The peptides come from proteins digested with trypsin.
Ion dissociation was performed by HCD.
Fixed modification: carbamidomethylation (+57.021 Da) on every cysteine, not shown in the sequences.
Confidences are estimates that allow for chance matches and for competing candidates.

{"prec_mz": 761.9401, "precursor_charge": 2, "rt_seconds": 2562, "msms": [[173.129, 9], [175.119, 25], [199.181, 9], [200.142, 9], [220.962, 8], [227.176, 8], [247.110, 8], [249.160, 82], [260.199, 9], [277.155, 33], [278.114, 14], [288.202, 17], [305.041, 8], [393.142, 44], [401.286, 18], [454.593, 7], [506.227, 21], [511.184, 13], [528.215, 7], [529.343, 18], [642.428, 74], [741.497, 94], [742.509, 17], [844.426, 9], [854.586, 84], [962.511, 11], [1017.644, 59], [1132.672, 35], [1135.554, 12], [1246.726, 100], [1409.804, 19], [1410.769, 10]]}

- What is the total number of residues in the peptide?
  12 residues.

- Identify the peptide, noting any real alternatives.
  IYNDYLVLQLIR, probability 0.99

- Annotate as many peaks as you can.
  1246.726,y10
741.497,y6
854.586,y7
249.160,a2
642.428,y5
1017.644,y8
393.142,int(YND)
1132.672,y9
277.155,b2
175.119,y1
506.227,b4
1409.804,y11
529.343,y4
401.286,y3
288.202,y2
278.114,int(YN)
199.181,int(LI-28)
227.176,int(LI)

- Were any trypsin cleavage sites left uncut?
  Zero missed sites.

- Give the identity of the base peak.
  m/z 1246.726 is identified as y10, representing the last 10 residues (NDYLVLQLIR), charge 1+.

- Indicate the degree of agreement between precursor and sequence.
  The calculated m/z equals 761.9350; accordingly, the error equals +6.6 ppm.